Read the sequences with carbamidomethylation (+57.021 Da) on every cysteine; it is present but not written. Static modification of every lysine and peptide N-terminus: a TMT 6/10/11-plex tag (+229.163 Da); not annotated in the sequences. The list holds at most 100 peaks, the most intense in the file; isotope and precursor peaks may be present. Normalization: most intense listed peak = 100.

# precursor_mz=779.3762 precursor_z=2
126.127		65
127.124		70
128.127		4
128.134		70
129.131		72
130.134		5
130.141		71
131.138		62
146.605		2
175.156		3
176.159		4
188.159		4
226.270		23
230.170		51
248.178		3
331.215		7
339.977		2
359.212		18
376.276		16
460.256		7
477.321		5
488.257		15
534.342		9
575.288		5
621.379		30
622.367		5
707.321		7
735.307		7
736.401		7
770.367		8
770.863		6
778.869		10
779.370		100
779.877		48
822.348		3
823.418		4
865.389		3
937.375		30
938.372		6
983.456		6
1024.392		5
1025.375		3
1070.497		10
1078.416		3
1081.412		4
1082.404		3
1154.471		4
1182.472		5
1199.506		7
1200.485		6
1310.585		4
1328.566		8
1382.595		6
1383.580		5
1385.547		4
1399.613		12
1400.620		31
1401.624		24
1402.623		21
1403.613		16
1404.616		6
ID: EESCSDSGTK
Probability: 0.99
Alternatives: -
Formula: C56[13C]8H106N14[15N]2O26S
Precursor mass error: -1.0 ppm
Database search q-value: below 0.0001
Species: Homo sapiens
Order taken from the database: none
Assigned peaks:
reporter 126.127
reporter 127.124
reporter 128.127
reporter 128.134
reporter 129.131
reporter 130.134
reporter 130.141
reporter 131.138
whole tag 230.170
a(1) 331.215
b(1) 359.212
y(1) 376.276
a(2) 460.256
y(2) 477.321
b(2) 488.257
y(3) 534.342
b(3) 575.288
y(4) 621.379
a(4) 707.321
b(4) 735.307
y(5) 736.401
parent-H2O++ 770.367
parent-H2O++ iso1 770.863
parent++ 779.370
parent++ iso1 779.877
b(5) 822.348
b(6) 937.375
b(6) iso1 938.372
y(7) 983.456
b(7) 1024.392
y(8) 1070.497
b(8) 1081.412
b(9) 1182.472

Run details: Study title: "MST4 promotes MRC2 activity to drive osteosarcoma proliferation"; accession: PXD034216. Sampled organism(s): Homo sapiens. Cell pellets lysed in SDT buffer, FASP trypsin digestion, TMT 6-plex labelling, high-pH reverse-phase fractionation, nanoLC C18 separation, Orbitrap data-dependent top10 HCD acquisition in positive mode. Conditions of this sample: strain: SaOS-2; material: osteosarcoma cells; tmt mix: MST4 overexpression and empty vector control, three replicates each. The peptides come from proteins digested with trypsin. Instrument: Orbitrap Fusion (fragmentation by HCD).